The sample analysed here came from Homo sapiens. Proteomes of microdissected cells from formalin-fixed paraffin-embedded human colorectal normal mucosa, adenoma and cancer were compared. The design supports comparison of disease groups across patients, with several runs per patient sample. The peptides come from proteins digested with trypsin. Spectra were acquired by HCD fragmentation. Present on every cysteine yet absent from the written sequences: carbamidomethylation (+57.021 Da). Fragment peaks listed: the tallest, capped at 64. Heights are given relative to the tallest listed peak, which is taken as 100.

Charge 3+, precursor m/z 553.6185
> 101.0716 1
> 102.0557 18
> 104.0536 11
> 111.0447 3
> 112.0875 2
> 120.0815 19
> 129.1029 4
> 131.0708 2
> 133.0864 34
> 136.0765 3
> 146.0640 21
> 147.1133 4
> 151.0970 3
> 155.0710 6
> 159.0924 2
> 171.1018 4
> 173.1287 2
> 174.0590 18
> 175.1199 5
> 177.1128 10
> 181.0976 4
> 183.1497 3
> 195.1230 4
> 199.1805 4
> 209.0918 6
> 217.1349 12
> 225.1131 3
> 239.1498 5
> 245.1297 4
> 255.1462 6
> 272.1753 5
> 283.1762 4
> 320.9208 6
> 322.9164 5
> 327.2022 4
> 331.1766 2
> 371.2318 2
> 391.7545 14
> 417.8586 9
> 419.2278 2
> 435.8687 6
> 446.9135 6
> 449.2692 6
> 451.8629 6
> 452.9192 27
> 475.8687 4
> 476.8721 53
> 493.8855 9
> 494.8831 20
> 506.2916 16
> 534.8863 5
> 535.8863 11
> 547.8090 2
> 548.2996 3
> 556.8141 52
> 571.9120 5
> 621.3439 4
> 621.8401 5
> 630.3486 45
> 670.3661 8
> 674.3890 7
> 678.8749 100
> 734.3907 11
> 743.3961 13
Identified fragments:
m/z 175.1199: y1
m/z 272.1753: y2
m/z 391.7545: y6++
m/z 449.2692: y7++
m/z 506.2916: y8++
m/z 556.8141: y9++
m/z 630.3486: y10++
m/z 678.8749: y11++
m/z 452.9192: y11+++
m/z 743.3961: y12++
m/z 174.0590: b1
m/z 255.1462: y2-NH3
m/z 547.8090: y9-H2O++
m/z 548.2996: y9-NH3++
m/z 621.3439: y10-H2O++
m/z 621.8401: y10-NH3++
m/z 670.3661: y11-NH3++
m/z 734.3907: y12-H2O++
m/z 146.0640: a1
m/z 217.1349: int PF-CO
m/z 245.1297: int PF
m/z 101.0716: immonium Q
m/z 102.0557: immonium E
m/z 104.0536: immonium M
m/z 112.0875: immonium R-NH3
m/z 120.0815: immonium F
Matches:
  (ac)-MEPFTNDRLQLPR, 99%
Modified residues: acetylation on the N-terminus | Formula: C72H115N21O22S | Share of listed intensity explained: 61% | Protein match: Leucyl-cystinyl aminopeptidase (LNPEP, Q9UIQ6) | Taxon: Homo sapiens | Precursor neutral mass: 1657.834 Da